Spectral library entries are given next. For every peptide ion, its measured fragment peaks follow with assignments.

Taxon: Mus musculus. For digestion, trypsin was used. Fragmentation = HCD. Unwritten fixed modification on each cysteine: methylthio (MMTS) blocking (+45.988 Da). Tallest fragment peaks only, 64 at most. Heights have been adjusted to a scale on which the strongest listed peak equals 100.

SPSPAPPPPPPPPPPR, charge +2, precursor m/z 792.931
147.113  1
157.097  3 [a2]
167.118  2 [PP-CO internal]
169.097  3 [PA internal]
175.119  6 [y1]
178.221  2
178.230  5
185.092  7 [b2]
195.113  7 [PP internal]
199.180  1
227.175  1
238.119  3 [SPA-H2O internal]
254.113  4 [b3-H2O]
256.129  5 [SPA internal]
266.149  1 [PAP internal]
272.125  7 [b3]
274.187  1
282.144  1 [PSP internal]
288.203  10
330.695  4
353.182  6 [PSPA internal]
369.177  5 [b4]
379.221  17
393.249  1
409.240  1
412.220  3 [a5]
422.203  2 [b5-H2O]
427.748  19 [y8^2]
440.181  1
440.214  17 [b5]
466.230  1
476.274  65 [y9^2]
502.296  2
519.256  4 [b6-H2O]
524.800  34 [y10^2]
537.267  5 [b6]
548.259  1
563.330  2 [y5]
573.326  100 [y11^2]
616.312  1 [b7-H2O]
634.319  1 [b7]
657.360  1
660.383  6 [y6]
664.312  2
665.290  3
678.420  5
700.891  1 [y14^2]
731.372  1 [b8]
749.287  1
757.435  13 [y7]
760.001  3
762.342  5
771.285  4
774.345  2
775.344  2
854.488  14 [y8]
916.941  4
938.004  1
951.541  32 [y9]
1048.592  37 [y10]
1145.645  51 [y11]
1216.681  7 [y12]
1313.734  3 [y13]
1400.765  5 [y14]
Probability correct: 99%

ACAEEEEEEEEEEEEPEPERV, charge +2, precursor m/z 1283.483
168.066  12
178.226  15
186.076  4
193.047  9 [a2]
201.087  14 [AE internal]
204.087  28
212.104  5
221.042  13 [b2]
241.082  20 [EE-H2O internal]
259.092  21 [EE internal]
274.188  13 [y2]
292.077  17 [b3]
312.120  4 [AEE-H2O internal]
330.131  11 [AEE internal]
350.085  12 [CAE internal]
370.124  16 [EEE-H2O internal]
388.135  19 [EEE internal]
401.217  3
421.124  11 [b4]
441.164  8
461.116  4
479.129  4 [CAEE internal]
483.259  5 [y4-NH3]
499.170  9
500.283  52 [y4]
500.322  3
505.145  3
517.178  7 [EEEE internal]
532.157  4 [b5-H2O]
550.165  10 [b5]
610.200  3
627.308  7
628.212  5
646.226  3
679.209  10 [b6]
709.357  4 [y6-NH3]
726.378  100 [y6]
737.216  3
775.267  4
808.249  9 [b7]
855.419  30 [y7]
866.263  5
937.296  11 [b8]
984.467  25 [y8]
1066.341  3 [b9]
1113.502  27 [y9]
1195.372  3 [b10]
1219.509  4
1242.546  17 [y10]
1353.579  4 [y11-H2O]
1371.590  23 [y11]
1468.634  3
1469.623  11
1470.635  12
1482.627  5 [y12-H2O]
1500.633  31 [y12]
1612.678  3
1629.673  24 [y13]
1740.713  4 [y14-H2O]
1758.722  22 [y14]
1869.747  8 [y15-H2O]
1887.746  19 [y15]
1997.818  4
1998.790  4 [y16-H2O]
Probability correct: 99%